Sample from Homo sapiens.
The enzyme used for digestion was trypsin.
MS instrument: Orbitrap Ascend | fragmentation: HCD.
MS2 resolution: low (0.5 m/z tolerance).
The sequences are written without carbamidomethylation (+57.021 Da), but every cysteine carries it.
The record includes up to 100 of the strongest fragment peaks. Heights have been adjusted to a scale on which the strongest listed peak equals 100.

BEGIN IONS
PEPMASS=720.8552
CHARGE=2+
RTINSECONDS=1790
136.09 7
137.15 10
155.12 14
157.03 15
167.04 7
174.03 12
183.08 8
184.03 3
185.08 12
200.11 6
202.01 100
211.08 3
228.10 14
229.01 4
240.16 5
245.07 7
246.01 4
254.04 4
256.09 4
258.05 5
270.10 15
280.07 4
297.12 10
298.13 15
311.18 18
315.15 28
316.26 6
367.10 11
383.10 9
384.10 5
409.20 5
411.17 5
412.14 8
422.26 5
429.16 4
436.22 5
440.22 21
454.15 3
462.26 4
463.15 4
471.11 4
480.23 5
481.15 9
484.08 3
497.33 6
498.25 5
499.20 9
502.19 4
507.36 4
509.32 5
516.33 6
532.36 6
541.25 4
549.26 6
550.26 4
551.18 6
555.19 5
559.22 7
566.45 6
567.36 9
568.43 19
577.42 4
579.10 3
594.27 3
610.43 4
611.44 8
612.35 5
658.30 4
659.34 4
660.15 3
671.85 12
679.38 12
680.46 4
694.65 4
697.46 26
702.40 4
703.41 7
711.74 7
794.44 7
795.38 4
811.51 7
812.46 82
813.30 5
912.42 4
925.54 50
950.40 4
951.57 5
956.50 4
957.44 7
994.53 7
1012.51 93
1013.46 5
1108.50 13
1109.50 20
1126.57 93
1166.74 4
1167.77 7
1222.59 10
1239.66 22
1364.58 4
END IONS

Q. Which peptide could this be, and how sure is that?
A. SNLNSLDEQEGVK(+8.01) [almost certain]

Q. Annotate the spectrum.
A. [(137.15, "y1-18"), (155.12, "y1"), (174.03, "a2"), (185.08, "b2-17"), (202.01, "b2"), (297.12, "b3-18"), (298.13, "b3-17"), (311.18, "y3"), (315.15, "b3"), (411.17, "b4-18"), (412.14, "b4-17"), (422.26, "y4-18"), (429.16, "b4"), (440.22, "y4"), (499.20, "b5-17"), (516.33, "b5"), (568.43, "y5"), (611.44, "y11-18^2 or b6-18"), (679.38, "y6-18"), (680.46, "y6-18+i"), (697.46, "y6"), (794.44, "y7-18"), (812.46, "y7"), (813.30, "y7+i"), (925.54, "y8"), (994.53, "y9-18"), (1012.51, "y9"), (1013.46, "y9+i"), (1108.50, "y10-18"), (1109.50, "y10-17"), (1126.57, "y10"), (1222.59, "y11-17"), (1239.66, "y11")]

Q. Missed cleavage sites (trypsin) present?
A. It has none.

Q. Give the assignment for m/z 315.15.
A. The ion at m/z 315.15 is b3, corresponding to the first 3 residues (SNL), charge 1+.

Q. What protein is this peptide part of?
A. Gamma-glutamylcyclotransferase (GGCT, O75223), residues 89 to 101.

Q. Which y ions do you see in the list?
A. y1, y3, y4, y5, y6, y7, y8, y9, y10 and y11.